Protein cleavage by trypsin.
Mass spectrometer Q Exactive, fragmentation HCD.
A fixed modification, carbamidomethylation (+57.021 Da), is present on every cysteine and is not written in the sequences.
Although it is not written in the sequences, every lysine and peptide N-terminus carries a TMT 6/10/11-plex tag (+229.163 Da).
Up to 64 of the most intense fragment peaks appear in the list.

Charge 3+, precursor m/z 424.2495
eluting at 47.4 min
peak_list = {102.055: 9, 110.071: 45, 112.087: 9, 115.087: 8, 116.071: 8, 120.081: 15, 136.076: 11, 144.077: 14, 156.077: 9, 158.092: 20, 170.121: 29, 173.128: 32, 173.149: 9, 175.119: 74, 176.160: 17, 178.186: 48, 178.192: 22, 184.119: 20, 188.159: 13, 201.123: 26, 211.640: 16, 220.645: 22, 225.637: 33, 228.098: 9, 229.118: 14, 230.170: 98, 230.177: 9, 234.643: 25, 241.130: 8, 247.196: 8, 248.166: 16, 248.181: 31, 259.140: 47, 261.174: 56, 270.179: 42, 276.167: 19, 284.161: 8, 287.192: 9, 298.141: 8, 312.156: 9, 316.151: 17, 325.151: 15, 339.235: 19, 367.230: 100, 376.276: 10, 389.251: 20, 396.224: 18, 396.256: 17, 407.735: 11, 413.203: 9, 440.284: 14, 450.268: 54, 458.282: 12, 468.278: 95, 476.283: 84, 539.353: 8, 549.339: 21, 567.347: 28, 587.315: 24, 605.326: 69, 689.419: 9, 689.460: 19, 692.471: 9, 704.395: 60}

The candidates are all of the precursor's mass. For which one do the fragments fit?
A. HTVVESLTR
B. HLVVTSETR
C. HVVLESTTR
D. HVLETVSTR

(A)
b and y ions that find a matching peak: 11 for A, 5 for B, 4 for C and 4 for D.

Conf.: confident
Annotation:
imm E 102.055
imm H 110.071
imm R-NH3 112.087
y1-NH3 158.092
internal TV-CO 173.128
y1 175.119
b1²⁺ 184.119
internal TV 201.123
b2-H2O²⁺ 225.637
internal VE 229.118
cleaved tag 230.170
b2²⁺ 234.643
y2-NH3 259.140
y2 276.167
internal VES-H2O 298.141
internal VES 316.151
a1 339.235
b1 367.230
y3 389.251
a2 440.284
b2-H2O 450.268
b2 468.278
y4 476.283
a3 539.353
b3-H2O 549.339
b3 567.347
y5-H2O 587.315
y5 605.326
y6 704.395